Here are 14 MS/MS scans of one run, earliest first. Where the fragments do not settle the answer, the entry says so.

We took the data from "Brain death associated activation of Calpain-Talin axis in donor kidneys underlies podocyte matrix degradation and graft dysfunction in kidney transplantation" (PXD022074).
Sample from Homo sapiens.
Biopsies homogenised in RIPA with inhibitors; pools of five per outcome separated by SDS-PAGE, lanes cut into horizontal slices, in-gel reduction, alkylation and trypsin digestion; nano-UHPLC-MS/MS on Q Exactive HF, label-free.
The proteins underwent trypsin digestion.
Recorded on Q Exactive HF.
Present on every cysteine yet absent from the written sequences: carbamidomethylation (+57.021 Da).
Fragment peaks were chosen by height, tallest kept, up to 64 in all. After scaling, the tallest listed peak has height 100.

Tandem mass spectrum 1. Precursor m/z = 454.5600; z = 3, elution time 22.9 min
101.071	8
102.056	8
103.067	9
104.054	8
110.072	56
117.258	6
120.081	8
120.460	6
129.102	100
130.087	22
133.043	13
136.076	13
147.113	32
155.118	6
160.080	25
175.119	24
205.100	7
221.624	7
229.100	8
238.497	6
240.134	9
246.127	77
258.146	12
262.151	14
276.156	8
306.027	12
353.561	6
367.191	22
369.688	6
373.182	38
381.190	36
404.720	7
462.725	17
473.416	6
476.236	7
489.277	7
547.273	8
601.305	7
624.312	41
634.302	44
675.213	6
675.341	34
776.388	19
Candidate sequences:
- [+42.0106]-RSSPPGHYYQK	70%
Peak labels: 147.11 = y1 +K, 601.31 = y4 +YYQ, 369.69 = y5++ +H, 373.18 = b3 +[+42.0106]-RSS, 624.31 = b6 +PPG, 381.19 = b7++ +H, 462.73 = b8++ +Y, 129.10 = y1-H2O, 130.09 = y1-NH3, 258.15 = y2-NH3, 101.07 = imm. Q, 110.07 = imm. H, 136.08 = imm. Y

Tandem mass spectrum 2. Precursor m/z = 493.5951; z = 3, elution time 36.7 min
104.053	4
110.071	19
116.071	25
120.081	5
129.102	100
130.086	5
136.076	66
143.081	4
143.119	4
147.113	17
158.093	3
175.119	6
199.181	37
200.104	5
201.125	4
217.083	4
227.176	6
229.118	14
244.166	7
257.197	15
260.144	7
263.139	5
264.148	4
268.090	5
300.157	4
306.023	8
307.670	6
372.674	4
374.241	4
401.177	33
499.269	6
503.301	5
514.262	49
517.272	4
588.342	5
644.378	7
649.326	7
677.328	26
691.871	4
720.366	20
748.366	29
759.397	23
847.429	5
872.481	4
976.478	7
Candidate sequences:
- [+42.0106]-RSDLYAVEMKKP	80%
Peak labels: 116.07 = y1 +P, 244.17 = y2 +K, 503.30 = y4 +MK, 401.18 = b3 +[+42.0106]-RSD, 514.26 = b4 +L, 677.33 = b5 +Y, 748.37 = b6 +A, 847.43 = b7 +V, 976.48 = b8 +E, 307.67 = y5-H2O++, 649.33 = a5, 720.37 = a6, 201.13 = internal DL-CO, 229.12 = internal DL, 257.20 = internal KK, 260.14 = internal MK, 300.16 = internal AVE, 104.05 = imm. M, 136.08 = imm. Y

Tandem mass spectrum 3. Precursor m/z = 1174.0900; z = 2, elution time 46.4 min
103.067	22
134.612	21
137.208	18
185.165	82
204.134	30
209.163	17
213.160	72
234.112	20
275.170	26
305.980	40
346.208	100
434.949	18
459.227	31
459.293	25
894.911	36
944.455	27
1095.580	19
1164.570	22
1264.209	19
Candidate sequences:
- VIMDYESLEKANHEEVLAAGK via the M+1 peak	90%
PTMs: none
Calculated mass: 2345.1573 Da
Bond coverage: 7 of 20
Organism: Homo sapiens
Residues whose order the peaks leave open: V1-I2, M3-D4, Y5-E15, G20-K21
Peak labels: 204.13 = y2 +GK, 275.17 = y3 +A, 346.21 = y4 +A, 459.29 = y5 +L, 213.16 = b2 +VI, 459.23 = b4 +MD, 894.91 = b15++, 185.17 = a2, 1164.57 = precursor-H2O++

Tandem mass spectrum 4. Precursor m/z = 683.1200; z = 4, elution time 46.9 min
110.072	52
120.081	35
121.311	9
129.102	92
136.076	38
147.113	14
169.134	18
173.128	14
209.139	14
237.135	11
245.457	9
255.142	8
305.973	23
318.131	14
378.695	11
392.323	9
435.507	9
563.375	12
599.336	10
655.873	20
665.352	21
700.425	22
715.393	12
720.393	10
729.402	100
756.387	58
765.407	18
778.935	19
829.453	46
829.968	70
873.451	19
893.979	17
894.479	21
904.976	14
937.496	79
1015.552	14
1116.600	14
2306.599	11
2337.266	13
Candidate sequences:
- N[+0.9840]GKPVTTGVSETVFLPREDHLFRK via the M+1 peak	85%
PTMs: deamidation on N1
Calculated mass: 2727.4344 Da
Bond coverage: 13 of 23
Organism: Homo sapiens
Residues whose order the peaks leave open: N1-V5, P16-D19, L21-R23
Peak labels: 147.11 = y1 +K, 563.38 = y4 +LFR, 700.43 = y5 +H, 599.34 = y9++, 655.87 = y10++ +L, 729.40 = y11++ +F, 778.94 = y12++ +V, 829.45 = y13++ +T, 893.98 = y14++ +E, 937.50 = y15++ +S, 1015.55 = y17++ +GV, 1116.60 = y19++ +TT, 756.39 = b8, 378.70 = b8++, 129.10 = y1-H2O, 720.39 = y11-H2O++, 318.13 = internal SET, 110.07 = imm. H, 120.08 = imm. F, 894.48 = y14++ M+1

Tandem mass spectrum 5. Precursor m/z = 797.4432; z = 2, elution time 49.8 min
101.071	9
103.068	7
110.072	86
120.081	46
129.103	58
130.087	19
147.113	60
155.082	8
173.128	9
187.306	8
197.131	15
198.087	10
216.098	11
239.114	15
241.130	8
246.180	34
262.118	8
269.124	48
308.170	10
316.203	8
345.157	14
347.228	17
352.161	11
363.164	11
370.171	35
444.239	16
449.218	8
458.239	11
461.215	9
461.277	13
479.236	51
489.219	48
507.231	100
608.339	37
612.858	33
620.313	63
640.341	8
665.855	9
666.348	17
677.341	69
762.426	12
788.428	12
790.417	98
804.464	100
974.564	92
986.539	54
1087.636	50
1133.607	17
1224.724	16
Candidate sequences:
- [+26.0157]-GGQTHLGLPVFNTVK	90%
PTMs: an acetaldehyde adduct on the N-terminus
Calculated mass: 1592.8675 Da
Precursor mass error: +2.7 ppm
Bond coverage: 12 of 14
Organism: Homo sapiens
Residues whose order the peaks leave open: G1-Q3
Peak labels: 147.11 = y1 +K, 246.18 = y2 +V, 347.23 = y3 +T, 608.34 = y5 +FN, 804.46 = y7 +PV, 974.56 = y9 +GL, 612.86 = y11++ +HL, 269.12 = b3 +[+26.0157]-GGQ, 370.17 = b4 +T, 507.23 = b5 +H, 620.31 = b6 +L, 677.34 = b7 +G, 790.42 = b8 +L, 444.24 = b9++ +P, 986.54 = b10 +V, 1133.61 = b11 +F, 129.10 = y1-H2O, 130.09 = y1-NH3, 352.16 = b4-H2O, 489.22 = b5-H2O, 241.13 = a3, 479.24 = a5, 762.43 = a8, 788.43 = precursor-H2O++, 198.09 = internal NT-H2O, 216.10 = internal NT, 239.11 = internal TH, 262.12 = internal FN, 308.17 = internal HLG, 345.16 = internal FNT-H2O, 363.16 = internal FNT, 458.24 = internal PVFN, 101.07 = imm. Q, 110.07 = imm. H, 120.08 = imm. F

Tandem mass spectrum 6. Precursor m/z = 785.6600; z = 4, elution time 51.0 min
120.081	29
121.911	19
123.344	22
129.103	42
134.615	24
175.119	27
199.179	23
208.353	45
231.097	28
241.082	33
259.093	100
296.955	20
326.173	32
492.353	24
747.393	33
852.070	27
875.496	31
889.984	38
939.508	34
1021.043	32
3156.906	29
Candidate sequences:
- EEIIGNGEQQYVYLKDGDVIKTEGATLR via the M+1 peak	65%
- EEIIGN[+0.9840]GEQQYVYLKDGDVIKTEGATLR	20%
Deamidation and a 13C precursor both add about 1 Da.
Organism: Homo sapiens
Peak labels, assuming the first: 175.12 = y1 +R, 747.39 = y7, 875.50 = y8 +K, 889.98 = y16++, 939.51 = y17++ +V, 1021.04 = y18++ +Y, 259.09 = b2 +EE, 241.08 = b2-H2O, 231.10 = a2

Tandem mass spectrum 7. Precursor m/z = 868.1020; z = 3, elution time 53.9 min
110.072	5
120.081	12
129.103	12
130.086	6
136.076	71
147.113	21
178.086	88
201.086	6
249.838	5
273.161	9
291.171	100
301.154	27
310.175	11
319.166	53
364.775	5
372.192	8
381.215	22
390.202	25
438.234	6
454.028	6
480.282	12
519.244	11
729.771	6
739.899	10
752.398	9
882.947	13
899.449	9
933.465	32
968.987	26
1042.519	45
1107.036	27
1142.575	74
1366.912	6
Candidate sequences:
- [+42.0106]-YLAEFATGNDRKEAAENSLVAYK	80%
Peak labels: 147.11 = y1 +K, 310.18 = y2 +Y, 381.22 = y3 +A, 480.28 = y4 +V, 739.90 = y13++, 882.95 = y16++ +GND, 933.47 = y17++ +T, 968.99 = y18++ +A, 1042.52 = y19++ +F, 1107.04 = y20++ +E, 1142.58 = y21++ +A, 319.17 = b2 +[+42.0106]-YL, 390.20 = b3 +A, 519.24 = b4 +E, 129.10 = y1-H2O, 130.09 = y1-NH3, 301.15 = b2-H2O, 372.19 = b3-H2O, 178.09 = a1, 291.17 = a2, 201.09 = internal AE, 120.08 = imm. F, 136.08 = imm. Y

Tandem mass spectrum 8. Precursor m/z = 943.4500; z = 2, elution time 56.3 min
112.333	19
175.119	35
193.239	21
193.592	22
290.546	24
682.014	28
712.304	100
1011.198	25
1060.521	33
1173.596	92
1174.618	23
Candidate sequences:
- YRNYDIPAEMTGLWR via the M+1 peak	60%
Peak labels: 175.12 = y1 +R, 1060.52 = y9, 1173.60 = y10 +I, 712.30 = b5

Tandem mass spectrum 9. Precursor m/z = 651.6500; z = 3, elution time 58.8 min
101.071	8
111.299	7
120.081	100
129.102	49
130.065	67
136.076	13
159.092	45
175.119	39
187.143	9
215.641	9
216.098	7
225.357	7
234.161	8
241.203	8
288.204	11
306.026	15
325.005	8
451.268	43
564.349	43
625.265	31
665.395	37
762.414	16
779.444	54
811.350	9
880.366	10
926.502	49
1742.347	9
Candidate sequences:
- KMSYDWSQFNTLYLR via the M+1 peak	95%
PTMs: none
Calculated mass: 1950.9298 Da
Bond coverage: 9 of 14
Organism: Homo sapiens
Residues whose order the peaks leave open: K1-D5, S7-Q8
Peak labels: 175.12 = y1 +R, 288.20 = y2 +L, 451.27 = y3 +Y, 564.35 = y4 +L, 665.40 = y5 +T, 779.44 = y6 +N, 926.50 = y7 +F, 625.27 = b5, 811.35 = b6 +W, 762.41 = y6-NH3, 880.37 = b7-H2O, 216.10 = internal SQ, 101.07 = imm. Q, 120.08 = imm. F, 136.08 = imm. Y, 159.09 = imm. W

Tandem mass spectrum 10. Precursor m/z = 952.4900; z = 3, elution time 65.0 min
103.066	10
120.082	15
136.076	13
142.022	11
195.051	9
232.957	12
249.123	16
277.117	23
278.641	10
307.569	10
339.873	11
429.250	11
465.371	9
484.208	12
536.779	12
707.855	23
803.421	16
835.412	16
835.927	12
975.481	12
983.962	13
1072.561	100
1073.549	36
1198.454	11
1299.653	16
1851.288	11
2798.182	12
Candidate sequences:
- FEVGDIM[+15.9949]LIRDHINLPGFSGQNPLR via the M+1 peak	55%
Peak labels: 975.48 = y9, 1072.56 = y10 +P, 536.78 = y10++, 277.12 = b2 +FE, 835.41 = b14++, 249.12 = a2, 120.08 = imm. F

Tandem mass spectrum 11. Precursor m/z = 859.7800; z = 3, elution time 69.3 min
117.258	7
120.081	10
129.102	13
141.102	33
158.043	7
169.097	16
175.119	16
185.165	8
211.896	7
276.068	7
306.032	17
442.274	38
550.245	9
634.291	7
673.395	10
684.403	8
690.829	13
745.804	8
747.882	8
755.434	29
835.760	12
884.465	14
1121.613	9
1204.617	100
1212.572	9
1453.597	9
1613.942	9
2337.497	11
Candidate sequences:
- APPGGCEERELALALQEALEPAVR via the M+1 peak	90%
PTMs: only the fixed ones
Calculated mass: 2575.3064 Da
Bond coverage: 8 of 23
Organism: Homo sapiens
Residues whose order the peaks leave open: P3-A12, A14-E17, L19-E20, P21-V23
Peak labels: 175.12 = y1 +R, 442.27 = y4 +PAV, 684.40 = y6 +LE, 755.43 = y7 +A, 1204.62 = y22++, 835.76 = y23+++ +P, 169.10 = b2 +AP, 634.29 = b12++, 690.83 = b13++ +L, 141.10 = a2

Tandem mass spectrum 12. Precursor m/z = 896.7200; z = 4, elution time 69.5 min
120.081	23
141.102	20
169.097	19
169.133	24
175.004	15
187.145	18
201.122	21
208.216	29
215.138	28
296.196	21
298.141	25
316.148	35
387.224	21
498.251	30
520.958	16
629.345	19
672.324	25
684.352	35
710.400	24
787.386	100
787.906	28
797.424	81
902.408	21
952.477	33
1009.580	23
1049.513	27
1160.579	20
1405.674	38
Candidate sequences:
- LSDVTLVPVSCSELEKAGAGLSSLCLVLSTRPHS via the M+1 peak	60%
Peak labels: 684.35 = y6, 797.42 = y7 +L, 1009.58 = y9 +LV, 952.48 = y27+++, 201.12 = b2 +LS, 316.15 = b3 +D, 629.35 = b6 +VTL, 298.14 = b3-H2O, 498.25 = b5-H2O, 710.40 = b7-H2O, 296.20 = internal VPV

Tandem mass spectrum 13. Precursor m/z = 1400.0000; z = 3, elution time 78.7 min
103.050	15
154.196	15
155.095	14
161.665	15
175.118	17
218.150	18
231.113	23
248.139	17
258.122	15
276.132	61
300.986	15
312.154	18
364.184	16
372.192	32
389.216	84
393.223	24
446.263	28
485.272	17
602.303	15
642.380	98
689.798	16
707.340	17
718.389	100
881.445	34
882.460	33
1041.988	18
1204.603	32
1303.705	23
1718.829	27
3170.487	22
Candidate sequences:
- QFLLDSGYFSDNILCHFCASM[+15.9949]ISGLVTTAASMPVDIAK via the M+2 peak	45%
- QFLLDSGYFSDN[+0.9840]ILCHFCASM[+15.9949]ISGLVTTAASMPVDIAK via the M+1 peak	15%
Deamidation and a 13C precursor both add about 1 Da.
Peak labels, assuming the first: 218.15 = y2 +AK, 446.26 = y4 +DI, 642.38 = y6 +PV, 1204.60 = y12, 1303.71 = y13 +V, 276.13 = b2 +QF, 389.22 = b3 +L, 258.12 = b2-H2O, 372.19 = b3-NH3, 485.27 = b4-NH3, 248.14 = a2, 312.15 = internal PVD

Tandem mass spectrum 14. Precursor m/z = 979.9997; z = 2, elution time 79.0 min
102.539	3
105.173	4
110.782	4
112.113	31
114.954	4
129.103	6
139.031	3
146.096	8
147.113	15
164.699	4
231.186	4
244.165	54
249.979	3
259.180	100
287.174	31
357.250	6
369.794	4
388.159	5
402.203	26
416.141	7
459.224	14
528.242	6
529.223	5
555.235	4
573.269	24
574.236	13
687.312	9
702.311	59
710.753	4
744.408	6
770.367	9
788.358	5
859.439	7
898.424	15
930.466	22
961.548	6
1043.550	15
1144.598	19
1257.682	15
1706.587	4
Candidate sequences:
- [+26.0157]-FLDGNELTLADCNLLPK	90%
PTMs: an acetaldehyde adduct on the N-terminus
Calculated mass: 1957.9819 Da
Precursor mass error: +1.5 ppm
Bond coverage: 13 of 16
Organism: Homo sapiens
Residues whose order the peaks leave open: F1-L2, C12-L14
Peak labels: 147.11 = y1 +K, 244.17 = y2 +P, 357.25 = y3 +L, 744.41 = y6 +CNL, 859.44 = y7 +D, 930.47 = y8 +A, 1043.55 = y9 +L, 1144.60 = y10 +T, 1257.68 = y11 +L, 287.17 = b2 +[+26.0157]-FL, 402.20 = b3 +D, 459.22 = b4 +G, 573.27 = b5 +N, 702.31 = b6 +E, 129.10 = y1-H2O, 898.42 = b8-H2O, 146.10 = a1, 259.18 = a2, 416.14 = internal DGNE